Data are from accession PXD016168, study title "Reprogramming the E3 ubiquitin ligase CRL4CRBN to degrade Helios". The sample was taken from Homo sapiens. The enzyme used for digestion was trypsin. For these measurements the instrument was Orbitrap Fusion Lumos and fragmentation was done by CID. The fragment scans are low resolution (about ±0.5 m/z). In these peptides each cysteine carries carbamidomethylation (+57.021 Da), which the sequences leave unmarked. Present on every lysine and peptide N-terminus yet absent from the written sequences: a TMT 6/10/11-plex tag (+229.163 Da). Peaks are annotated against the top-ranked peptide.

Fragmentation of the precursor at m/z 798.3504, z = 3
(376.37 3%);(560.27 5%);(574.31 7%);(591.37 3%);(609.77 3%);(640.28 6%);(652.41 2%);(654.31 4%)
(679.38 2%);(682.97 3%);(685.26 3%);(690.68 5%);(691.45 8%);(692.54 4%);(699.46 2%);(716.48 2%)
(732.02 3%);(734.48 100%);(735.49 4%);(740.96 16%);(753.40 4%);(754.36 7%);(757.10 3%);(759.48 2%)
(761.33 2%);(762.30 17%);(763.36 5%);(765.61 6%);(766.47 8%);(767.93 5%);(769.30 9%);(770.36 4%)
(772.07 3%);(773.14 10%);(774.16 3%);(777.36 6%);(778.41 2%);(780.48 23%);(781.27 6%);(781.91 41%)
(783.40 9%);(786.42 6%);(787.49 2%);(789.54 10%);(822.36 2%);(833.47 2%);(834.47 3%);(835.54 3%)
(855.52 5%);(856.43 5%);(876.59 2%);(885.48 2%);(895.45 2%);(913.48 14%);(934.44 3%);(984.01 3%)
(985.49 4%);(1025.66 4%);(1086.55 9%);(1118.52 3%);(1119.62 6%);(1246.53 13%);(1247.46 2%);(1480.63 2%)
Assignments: {"856.43": "y7", "985.49": "y8 +E", "1086.55": "y9 +T", "1246.53": "y10 +C", "1480.63": "y12 +PH", "740.96": "y12++", "652.41": "b4", "753.40": "b5 +T", "913.48": "b6 +C", "654.31": "b9++ +PHC", "769.30": "b11++ +TE", "679.38": "y6-NH3", "895.45": "b6-H2O", "1247.46": "y10 isotope"}
Best hit: MSGFTCPHCTECTSVFSR
Probability: 90%
Runners-up: none in contention
Elemental formula: C96[13C]4H154N27[15N]O32S4 | Bond coverage: 7 of 17 | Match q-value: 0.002 | Protein: Cytosolic Fe-S cluster assembly factor NUBP2 (NUBP2, Q9Y5Y2) | Protein positions: 191-208